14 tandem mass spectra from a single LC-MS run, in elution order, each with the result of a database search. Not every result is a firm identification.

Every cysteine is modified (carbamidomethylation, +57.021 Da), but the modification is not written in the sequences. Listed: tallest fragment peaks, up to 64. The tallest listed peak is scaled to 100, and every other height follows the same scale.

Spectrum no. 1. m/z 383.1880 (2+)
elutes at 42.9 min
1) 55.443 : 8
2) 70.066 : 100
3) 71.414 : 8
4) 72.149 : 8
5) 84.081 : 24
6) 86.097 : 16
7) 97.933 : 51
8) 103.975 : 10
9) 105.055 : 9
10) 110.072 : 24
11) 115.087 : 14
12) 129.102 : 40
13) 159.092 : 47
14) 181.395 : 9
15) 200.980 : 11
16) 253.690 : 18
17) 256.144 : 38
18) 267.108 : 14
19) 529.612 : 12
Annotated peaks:
immonium K-NH3 84.08
Ranking:
  KTSGGCR: 55%

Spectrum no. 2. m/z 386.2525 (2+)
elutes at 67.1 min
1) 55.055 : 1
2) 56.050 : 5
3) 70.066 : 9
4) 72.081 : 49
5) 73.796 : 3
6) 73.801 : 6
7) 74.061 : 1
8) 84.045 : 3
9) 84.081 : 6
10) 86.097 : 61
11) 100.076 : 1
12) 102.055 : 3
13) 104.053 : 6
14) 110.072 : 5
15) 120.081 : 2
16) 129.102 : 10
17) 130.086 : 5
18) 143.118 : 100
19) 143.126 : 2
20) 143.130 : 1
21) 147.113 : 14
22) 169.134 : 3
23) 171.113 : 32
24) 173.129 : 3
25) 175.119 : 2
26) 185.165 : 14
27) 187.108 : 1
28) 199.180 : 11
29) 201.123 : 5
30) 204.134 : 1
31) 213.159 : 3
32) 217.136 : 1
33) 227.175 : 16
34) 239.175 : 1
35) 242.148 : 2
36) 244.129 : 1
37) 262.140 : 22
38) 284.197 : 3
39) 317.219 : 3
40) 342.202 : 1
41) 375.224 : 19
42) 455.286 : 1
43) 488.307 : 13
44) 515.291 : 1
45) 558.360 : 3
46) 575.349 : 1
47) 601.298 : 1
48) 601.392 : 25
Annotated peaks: -
Ranking: unassigned

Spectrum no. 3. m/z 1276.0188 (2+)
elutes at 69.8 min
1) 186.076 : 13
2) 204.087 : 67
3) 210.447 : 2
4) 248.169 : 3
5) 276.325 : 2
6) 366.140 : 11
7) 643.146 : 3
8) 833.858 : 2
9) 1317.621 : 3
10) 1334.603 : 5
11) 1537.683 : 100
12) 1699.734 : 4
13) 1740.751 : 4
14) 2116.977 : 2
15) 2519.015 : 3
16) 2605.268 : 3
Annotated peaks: -
Ranking: unknown

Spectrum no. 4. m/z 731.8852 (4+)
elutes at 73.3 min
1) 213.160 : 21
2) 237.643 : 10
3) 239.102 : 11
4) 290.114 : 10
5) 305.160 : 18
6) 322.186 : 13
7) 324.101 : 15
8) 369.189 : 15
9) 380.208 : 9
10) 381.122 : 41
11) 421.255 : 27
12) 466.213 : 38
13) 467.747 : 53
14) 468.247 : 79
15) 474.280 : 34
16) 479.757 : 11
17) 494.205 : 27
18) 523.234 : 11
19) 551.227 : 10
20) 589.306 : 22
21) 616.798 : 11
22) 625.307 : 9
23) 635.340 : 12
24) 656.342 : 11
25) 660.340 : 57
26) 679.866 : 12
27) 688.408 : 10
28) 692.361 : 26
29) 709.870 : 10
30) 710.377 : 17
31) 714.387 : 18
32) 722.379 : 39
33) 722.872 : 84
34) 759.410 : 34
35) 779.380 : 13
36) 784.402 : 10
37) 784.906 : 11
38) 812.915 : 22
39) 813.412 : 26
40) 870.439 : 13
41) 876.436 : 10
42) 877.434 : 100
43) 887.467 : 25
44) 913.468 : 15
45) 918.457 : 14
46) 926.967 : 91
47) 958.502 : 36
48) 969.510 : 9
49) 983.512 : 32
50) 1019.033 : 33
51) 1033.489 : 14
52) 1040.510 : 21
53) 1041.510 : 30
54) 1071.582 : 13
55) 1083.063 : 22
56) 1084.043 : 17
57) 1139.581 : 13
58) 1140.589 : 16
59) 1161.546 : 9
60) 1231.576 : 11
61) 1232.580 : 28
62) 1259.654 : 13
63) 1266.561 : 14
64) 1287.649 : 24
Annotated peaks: -
Ranking: unassigned

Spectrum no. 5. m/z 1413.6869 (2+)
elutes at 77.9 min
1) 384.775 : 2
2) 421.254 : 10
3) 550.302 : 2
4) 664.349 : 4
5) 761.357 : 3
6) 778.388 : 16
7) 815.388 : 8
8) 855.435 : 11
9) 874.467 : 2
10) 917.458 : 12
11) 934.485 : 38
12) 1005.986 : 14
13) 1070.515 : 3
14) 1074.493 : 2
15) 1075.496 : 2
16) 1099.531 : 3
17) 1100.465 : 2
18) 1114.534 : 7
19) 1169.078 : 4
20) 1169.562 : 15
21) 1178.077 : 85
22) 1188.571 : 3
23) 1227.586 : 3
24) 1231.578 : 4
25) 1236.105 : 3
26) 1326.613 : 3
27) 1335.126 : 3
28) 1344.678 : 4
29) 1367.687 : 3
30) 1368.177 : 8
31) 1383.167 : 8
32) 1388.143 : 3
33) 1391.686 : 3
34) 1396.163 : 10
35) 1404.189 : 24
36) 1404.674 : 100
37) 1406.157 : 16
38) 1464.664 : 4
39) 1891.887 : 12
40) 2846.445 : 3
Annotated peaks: -
Ranking: none found

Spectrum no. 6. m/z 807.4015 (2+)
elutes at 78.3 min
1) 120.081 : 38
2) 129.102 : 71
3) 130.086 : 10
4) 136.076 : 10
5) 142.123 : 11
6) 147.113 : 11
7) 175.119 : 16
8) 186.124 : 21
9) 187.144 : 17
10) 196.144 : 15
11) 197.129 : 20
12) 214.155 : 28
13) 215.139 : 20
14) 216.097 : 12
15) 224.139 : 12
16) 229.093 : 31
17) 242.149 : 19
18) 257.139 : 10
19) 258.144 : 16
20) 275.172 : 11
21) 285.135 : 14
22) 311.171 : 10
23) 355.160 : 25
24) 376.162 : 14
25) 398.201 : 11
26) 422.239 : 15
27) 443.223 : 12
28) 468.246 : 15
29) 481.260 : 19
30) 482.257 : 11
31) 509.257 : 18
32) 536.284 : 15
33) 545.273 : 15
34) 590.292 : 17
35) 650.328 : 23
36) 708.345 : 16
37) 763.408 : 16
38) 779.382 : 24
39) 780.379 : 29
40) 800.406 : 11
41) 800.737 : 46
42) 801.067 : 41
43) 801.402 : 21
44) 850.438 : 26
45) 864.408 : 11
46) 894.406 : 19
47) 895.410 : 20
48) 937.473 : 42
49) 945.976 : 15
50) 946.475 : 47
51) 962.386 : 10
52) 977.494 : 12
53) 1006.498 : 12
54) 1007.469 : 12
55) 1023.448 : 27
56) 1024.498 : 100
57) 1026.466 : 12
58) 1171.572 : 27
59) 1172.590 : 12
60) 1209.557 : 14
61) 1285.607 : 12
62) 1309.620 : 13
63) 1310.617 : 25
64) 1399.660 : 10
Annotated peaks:
y1 +K 147.11
y2 +Q 275.17
y10 1285.61
b7 864.41
b8 +I 977.49
y1-H2O 129.10
y1-NH3 130.09
y2-NH3 258.14
b3-H2O 311.17
immonium F 120.08
Ranking:
  KAEFHHNINTM[Oxidation]QK: 75%

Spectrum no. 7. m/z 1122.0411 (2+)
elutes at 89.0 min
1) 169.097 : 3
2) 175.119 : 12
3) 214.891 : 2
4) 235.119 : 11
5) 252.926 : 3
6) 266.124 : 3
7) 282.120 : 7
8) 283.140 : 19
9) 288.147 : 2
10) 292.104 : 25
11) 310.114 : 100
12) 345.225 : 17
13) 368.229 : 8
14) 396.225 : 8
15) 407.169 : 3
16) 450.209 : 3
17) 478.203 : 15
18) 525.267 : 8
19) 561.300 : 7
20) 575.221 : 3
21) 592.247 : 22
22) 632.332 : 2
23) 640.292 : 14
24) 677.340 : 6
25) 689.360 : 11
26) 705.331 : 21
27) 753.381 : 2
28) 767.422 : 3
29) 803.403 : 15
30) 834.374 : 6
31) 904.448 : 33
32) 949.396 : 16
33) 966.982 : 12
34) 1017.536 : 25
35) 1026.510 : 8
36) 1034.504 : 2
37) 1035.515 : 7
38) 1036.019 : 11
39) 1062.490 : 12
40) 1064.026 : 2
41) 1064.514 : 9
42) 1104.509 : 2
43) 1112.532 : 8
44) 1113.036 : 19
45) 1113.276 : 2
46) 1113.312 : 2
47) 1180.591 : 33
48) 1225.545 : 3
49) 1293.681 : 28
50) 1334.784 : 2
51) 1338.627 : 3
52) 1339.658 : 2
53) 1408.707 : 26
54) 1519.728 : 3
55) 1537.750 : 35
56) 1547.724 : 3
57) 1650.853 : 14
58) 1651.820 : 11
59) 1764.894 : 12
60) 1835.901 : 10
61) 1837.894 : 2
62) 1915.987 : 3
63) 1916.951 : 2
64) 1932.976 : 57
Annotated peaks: -
Ranking: unknown

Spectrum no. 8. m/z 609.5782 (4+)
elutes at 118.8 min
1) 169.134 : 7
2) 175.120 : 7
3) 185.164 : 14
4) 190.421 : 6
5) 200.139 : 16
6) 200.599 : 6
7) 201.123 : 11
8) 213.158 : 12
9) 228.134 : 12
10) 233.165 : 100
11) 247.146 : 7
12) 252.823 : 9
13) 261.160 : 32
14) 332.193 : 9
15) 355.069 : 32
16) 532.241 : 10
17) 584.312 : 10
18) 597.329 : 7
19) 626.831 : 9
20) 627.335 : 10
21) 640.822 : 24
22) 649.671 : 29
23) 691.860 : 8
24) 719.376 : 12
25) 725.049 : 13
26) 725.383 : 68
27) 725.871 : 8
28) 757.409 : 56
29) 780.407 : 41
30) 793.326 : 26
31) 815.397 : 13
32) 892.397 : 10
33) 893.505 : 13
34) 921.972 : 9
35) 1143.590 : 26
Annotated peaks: -
Ranking: unknown

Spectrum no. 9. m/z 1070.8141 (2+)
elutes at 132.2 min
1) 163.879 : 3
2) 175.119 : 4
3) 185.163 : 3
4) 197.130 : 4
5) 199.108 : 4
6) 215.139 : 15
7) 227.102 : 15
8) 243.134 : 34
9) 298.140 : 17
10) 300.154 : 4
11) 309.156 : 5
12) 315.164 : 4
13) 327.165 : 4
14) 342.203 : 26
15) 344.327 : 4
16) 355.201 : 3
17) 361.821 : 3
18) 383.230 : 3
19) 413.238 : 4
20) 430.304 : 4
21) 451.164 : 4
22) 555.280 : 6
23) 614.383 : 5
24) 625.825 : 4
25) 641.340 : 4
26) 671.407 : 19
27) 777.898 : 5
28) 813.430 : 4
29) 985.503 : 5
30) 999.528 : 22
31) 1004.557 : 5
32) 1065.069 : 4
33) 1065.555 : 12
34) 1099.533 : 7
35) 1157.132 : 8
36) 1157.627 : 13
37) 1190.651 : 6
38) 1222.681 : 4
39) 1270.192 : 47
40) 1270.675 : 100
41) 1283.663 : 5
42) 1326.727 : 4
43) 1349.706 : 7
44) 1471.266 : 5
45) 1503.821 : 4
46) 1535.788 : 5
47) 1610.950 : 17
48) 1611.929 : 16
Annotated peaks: -
Ranking: none found

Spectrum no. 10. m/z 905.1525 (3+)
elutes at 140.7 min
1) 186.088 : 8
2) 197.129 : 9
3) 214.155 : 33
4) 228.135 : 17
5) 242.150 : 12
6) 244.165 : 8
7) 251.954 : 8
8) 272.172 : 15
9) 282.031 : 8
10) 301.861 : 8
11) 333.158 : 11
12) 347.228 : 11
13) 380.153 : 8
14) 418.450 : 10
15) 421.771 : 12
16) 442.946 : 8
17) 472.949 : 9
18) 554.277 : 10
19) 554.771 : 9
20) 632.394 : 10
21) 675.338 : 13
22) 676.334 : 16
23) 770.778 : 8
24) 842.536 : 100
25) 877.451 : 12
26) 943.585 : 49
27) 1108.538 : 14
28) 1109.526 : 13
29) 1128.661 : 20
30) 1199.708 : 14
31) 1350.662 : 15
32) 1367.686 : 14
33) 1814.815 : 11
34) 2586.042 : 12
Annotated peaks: -
Ranking: none found

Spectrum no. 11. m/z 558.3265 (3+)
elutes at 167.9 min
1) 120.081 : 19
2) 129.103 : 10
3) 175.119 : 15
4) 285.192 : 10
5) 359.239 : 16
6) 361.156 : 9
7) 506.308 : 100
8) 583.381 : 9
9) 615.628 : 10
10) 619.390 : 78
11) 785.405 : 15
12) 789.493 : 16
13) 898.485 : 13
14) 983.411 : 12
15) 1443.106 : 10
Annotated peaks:
y1 +R 175.12
y3 +LA 359.24
y4 +F 506.31
y5 +L 619.39
immonium F 120.08
Ranking:
  FFIFLLLCLFLAR: 90%
Monoisotopic mass: 1671.9575 Da; Cleavages seen: 4 of 12

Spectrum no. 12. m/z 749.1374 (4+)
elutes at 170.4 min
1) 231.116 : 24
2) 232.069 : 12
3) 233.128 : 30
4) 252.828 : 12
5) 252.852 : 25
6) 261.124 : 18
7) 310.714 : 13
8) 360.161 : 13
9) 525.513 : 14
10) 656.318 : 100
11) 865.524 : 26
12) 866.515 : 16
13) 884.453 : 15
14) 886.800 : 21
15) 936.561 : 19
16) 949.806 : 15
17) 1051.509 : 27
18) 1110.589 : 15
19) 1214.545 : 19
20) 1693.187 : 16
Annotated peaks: -
Ranking: unidentified

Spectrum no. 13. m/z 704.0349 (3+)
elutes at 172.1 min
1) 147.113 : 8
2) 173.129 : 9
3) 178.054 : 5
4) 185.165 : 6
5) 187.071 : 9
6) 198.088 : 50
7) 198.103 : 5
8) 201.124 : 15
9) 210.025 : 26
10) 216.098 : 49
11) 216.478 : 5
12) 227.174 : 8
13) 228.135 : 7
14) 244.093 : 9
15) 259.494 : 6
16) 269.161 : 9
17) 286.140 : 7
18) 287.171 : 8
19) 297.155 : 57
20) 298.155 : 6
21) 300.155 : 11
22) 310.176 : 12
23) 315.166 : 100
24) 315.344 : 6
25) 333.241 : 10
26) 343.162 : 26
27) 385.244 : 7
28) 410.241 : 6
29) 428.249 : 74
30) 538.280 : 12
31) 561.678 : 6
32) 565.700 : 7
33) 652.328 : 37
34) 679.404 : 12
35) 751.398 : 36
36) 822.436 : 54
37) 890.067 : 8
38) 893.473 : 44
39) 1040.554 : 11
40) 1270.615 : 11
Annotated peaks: -
Ranking: unidentified

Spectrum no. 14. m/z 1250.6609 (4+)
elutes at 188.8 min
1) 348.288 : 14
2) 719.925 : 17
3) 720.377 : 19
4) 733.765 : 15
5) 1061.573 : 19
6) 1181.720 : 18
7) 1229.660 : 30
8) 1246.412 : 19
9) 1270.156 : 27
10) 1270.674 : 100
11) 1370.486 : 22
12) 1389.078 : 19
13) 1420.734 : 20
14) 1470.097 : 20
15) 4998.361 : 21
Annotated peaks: -
Ranking: unknown

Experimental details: Sample origin: Nematostella vectensis. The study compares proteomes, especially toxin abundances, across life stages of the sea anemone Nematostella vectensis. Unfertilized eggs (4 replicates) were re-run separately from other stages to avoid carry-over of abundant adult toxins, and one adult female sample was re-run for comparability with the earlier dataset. Digest: trypsin. Fragmentation was carried out by HCD, with Q Exactive as the instrument.